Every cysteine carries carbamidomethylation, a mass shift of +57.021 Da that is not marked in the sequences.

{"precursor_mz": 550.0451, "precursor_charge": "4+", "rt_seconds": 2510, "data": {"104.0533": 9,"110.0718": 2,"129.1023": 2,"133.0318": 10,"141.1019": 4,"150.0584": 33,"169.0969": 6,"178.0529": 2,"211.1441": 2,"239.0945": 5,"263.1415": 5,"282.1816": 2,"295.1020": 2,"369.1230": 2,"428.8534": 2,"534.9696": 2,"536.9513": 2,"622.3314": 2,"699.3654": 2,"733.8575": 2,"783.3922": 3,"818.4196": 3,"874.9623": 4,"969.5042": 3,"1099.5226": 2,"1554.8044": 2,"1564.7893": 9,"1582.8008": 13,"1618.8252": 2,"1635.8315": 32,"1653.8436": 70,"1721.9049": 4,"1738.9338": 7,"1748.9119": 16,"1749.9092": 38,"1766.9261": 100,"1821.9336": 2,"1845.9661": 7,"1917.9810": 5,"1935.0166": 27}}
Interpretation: QQYNRVGKVEHGSVALPAIM
Est. probability: 90%
Modifications: none | Formula: C96H157N29O28S | Bond coverage: 5 of 19 | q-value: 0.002 | Measured neutral mass: 2196.151 Da
Ions assigned: 104.0533 [immonium M]; 110.0718 [immonium H]; 141.1019 [int(PA-CO)]; 150.0584 [y1]; 169.0969 [int(PA)]; 211.1441 [int(LP)]; 263.1415 [y2]; 282.1816 [int(ALP)]; 733.8575 [b13-NH3++]; 783.3922 [b14-NH3++]; 818.4196 [b15-H2O++]; 874.9623 [b16-H2O++]; 1554.8044 [a14]; 1564.7893 [b14-H2O]; 1582.8008 [b14]; 1635.8315 [b15-H2O]; 1653.8436 [b15]; 1738.9338 [a16]; 1748.9119 [b16-H2O]; 1749.9092 [b16-NH3]; 1766.9261 [b16]; 1845.9661 [b17-H2O]; 1917.9810 [b18-NH3]; 1935.0166 [b18]

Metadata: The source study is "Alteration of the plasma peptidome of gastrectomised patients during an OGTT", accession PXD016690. Sample organism: Homo sapiens. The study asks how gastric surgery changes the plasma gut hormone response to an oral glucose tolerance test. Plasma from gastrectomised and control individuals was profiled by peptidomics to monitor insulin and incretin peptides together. Recorded for this sample: material: blood plasma; extract: acetonitrile precipitation and HLB solid-phase extraction (peptides). Take into account that no protease digestion was applied to these peptides. For these measurements the instrument was Q Exactive.